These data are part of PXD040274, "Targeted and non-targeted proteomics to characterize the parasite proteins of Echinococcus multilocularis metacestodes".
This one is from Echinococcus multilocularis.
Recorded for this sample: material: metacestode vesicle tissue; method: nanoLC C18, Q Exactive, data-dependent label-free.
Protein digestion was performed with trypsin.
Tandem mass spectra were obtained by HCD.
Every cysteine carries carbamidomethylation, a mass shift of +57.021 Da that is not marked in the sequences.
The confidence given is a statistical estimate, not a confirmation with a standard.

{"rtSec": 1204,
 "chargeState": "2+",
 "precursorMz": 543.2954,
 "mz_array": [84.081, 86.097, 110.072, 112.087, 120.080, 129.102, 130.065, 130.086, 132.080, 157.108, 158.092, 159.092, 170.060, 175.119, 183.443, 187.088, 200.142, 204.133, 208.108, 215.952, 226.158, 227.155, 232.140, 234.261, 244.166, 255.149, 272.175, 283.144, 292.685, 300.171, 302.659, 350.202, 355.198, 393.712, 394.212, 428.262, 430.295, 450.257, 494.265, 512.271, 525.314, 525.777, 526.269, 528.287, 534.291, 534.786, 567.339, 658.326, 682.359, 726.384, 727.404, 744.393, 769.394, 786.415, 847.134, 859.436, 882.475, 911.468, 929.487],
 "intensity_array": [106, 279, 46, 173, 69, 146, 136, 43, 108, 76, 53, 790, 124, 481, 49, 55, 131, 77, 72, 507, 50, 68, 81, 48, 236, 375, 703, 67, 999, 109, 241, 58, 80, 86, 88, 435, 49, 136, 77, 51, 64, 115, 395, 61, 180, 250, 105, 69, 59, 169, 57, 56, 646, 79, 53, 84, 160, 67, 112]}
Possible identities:
  WLSDRPVGR: 99%
PTMs: none
Calculated mass: 1084.5778 Da
Bond coverage: 7 of 8
Organism: Echinococcus multilocularis
Ion assignments: 86.097 (imm L/I), 112.087 (imm R-NH3), 157.108 (y1-H2O), 158.092 (y1-NH3), 159.092 (imm W), 175.119 (y1), 232.140 (y2), 272.175 (a2), 292.685 (y5++), 300.171 (b2), 350.202 (y6++), 393.712 (y7++), 394.212 (y7++ isotope), 428.262 (y4), 450.257 (y8++), 534.291 (prec-H2O++), 534.786 (prec-NH3++), 567.339 (y5-NH3), 658.326 (b5), 682.359 (y6-NH3), 769.394 (y7-NH3), 786.415 (y7), 882.475 (y8-NH3), 911.468 (b8)